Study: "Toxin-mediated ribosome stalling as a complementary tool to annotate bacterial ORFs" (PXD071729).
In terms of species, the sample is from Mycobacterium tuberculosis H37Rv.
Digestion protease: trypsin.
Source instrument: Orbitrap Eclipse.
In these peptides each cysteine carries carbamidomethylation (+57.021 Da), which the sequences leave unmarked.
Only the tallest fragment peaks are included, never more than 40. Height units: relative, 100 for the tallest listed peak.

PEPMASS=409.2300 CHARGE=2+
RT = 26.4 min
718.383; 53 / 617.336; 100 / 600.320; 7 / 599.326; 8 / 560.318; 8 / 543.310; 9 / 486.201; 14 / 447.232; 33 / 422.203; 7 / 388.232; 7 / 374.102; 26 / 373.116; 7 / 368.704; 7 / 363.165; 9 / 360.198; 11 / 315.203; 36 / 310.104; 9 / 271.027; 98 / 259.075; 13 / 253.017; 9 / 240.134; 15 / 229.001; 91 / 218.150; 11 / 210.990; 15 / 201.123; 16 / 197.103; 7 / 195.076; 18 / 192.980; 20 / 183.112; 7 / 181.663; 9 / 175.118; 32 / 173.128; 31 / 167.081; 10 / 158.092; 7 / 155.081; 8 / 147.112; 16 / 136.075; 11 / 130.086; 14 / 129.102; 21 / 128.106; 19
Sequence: VTGLSGQR [0.99]
Monoisotopic mass: 816.4454 Da
Precursor mass error: +0.1 ppm
Matched intensity: 38%
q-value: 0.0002
Species: Mycobacterium tuberculosis
Observed mass: 816.445 Da
Labelled peaks:
y1-NH3	158.092
a2	173.128
y1	175.118
b2-H2O	183.112
b2	201.123
b3-H2O	240.134
y3	360.198
y4	447.232
y5	560.318
y6-H2O	599.326
y6	617.336
y7	718.383